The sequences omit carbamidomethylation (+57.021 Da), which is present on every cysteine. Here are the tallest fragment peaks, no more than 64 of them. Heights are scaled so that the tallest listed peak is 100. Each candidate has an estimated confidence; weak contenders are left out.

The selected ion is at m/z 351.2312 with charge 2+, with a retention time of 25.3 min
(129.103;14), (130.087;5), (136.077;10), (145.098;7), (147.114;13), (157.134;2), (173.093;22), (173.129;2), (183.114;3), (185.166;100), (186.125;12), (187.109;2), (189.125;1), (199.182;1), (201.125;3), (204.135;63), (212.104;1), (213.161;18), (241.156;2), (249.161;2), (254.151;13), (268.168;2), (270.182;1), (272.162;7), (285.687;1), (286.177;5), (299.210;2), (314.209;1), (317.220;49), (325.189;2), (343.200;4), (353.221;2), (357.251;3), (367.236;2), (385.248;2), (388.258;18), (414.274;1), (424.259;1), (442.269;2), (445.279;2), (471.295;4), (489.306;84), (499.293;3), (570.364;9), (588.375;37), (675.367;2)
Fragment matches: 147.114 y1, 204.135 y2, 317.220 y3, 388.258 y4, 489.306 y5, 588.375 y6, 213.161 b2, 314.209 b3, 385.248 b4, 129.103 y1-H2O, 130.087 y1-NH3, 186.125 y2-H2O, 187.109 y2-NH3, 299.210 y3-H2O, 471.295 y5-H2O, 570.364 y6-H2O, 285.687 y6-H2O++, 286.177 y6-NH3++, 367.236 b4-H2O, 185.166 a2, 357.251 a4, 145.098 int TA-CO, 173.093 int TA, 173.129 int VT-CO, 183.114 int VT-H2O, 201.125 int VT, 254.151 int VTA-H2O, 272.162 int VTA, 343.200 int TALG
Match: IVTALGK (very strong)
Precursor mass error: -0.7 ppm
Cleavages seen: 6 of 6
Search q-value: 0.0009
Neutral mass: 700.448 Da
Order not shown by the fragments: none

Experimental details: Material from Trichoplusia ni was analysed. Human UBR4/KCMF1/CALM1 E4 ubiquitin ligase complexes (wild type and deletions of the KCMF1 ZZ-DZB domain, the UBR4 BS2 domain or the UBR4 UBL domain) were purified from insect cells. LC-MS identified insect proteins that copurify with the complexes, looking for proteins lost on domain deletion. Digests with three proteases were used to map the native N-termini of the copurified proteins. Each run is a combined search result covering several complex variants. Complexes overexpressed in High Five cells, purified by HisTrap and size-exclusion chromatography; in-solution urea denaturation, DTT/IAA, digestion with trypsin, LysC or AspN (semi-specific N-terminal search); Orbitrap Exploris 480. Conditions of this sample: strain: High Five cells; material: purified recombinant human UBR4/KCMF1/CALM1 complex with copurified insect proteins; extract: HisTrap affinity and size-exclusion purification. Proteolysis: trypsin. Fragmentation was carried out by HCD, with Orbitrap Exploris 480 as the instrument.